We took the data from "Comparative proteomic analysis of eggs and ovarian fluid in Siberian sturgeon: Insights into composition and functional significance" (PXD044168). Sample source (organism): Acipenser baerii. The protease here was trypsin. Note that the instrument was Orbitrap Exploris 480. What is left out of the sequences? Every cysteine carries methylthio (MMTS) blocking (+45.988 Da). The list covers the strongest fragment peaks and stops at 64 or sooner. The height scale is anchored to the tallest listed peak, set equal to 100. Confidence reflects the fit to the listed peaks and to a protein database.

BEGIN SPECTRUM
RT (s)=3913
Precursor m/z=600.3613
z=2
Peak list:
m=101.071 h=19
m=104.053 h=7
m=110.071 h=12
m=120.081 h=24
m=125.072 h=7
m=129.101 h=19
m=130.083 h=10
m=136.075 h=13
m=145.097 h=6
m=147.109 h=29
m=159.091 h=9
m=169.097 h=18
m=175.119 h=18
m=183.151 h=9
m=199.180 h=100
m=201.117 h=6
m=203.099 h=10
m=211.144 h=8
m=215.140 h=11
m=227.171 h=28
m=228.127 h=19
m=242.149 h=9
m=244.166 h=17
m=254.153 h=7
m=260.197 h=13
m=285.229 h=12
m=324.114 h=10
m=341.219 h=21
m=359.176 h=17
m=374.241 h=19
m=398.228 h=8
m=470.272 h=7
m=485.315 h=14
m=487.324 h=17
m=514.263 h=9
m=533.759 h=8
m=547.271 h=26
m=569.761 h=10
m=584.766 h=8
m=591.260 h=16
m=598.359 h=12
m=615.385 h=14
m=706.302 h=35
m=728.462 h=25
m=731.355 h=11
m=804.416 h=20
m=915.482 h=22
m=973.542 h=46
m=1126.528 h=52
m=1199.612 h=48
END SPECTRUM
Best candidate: ILNMLQINIK
How sure: 99%
Molecular formula: C54H98N14O14S
Explained intensity: 39%
Neutral mass: 1198.708 Da
Cleavage: one end was not made by the enzyme
Assignments: 199.180 = a2 | 973.542 = y8 | 227.171 = b2 | 728.462 = y6 | 341.219 = b3 | 374.241 = y3 | 129.101 = y1-H2O | 101.071 = imm Q | 359.176 = internal LNM | 487.324 = y4 | 615.385 = y5 | 260.197 = y2 | 598.359 = y5-NH3 | 104.053 = imm M